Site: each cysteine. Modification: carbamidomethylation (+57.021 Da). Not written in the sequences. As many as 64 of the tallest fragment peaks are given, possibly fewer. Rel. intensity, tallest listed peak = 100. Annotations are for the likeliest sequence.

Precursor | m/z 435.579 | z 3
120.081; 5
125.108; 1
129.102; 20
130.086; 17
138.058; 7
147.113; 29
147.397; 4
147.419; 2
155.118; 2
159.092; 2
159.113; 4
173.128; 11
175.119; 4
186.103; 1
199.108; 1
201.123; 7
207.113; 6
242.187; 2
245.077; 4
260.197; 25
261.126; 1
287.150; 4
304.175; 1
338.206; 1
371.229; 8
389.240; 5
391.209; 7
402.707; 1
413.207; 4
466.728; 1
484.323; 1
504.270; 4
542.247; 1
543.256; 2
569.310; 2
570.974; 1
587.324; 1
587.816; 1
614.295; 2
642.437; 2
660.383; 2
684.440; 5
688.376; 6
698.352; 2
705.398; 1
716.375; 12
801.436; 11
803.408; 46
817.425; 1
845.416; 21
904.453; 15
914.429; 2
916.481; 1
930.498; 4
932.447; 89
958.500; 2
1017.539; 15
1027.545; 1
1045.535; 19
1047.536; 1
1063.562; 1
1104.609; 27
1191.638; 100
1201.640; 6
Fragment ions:
m/z 147.113: y(1) +K
m/z 260.197: y(2) +L
m/z 389.240: y(3) +E
m/z 504.270: y(4) +D
m/z 801.436: y(7) +PTV
m/z 1104.609: y(9) +FR
m/z 1191.638: y(10) +S
m/z 201.123: b(2) +LS
m/z 916.481: b(8)
m/z 1045.535: b(9) +E
m/z 129.102: y(1)-18
m/z 130.086: y(1)-17
m/z 242.187: y(2)-18
m/z 371.229: y(3)-18
m/z 173.128: a(2)
m/z 1017.539: a(9)
m/z 199.108: PT internal
m/z 245.077: DE internal
m/z 304.175: FR internal
m/z 391.209: SFR internal
m/z 542.247: PTVDE internal
m/z 120.081: immonium F
Possible identities:
- LSFRPTVDELK 0.99
Modifications: none
Matched intensity: 54%
Bond coverage: 7 of 10
Precursor neutral mass: 1303.715 Da

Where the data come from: The study covers Spodoptera frugiperda and Trichoplusia ni. Recorded for this sample: strain: High Five; material: cells; extract: tryptic peptides, high pH reversed-phase prefractionated; method: MaxQuant Andromeda peak list, HCD FTMS. The peptides result from digestion with trypsin. Fragments with a clear isotope pattern were recalculated as singly charged ions.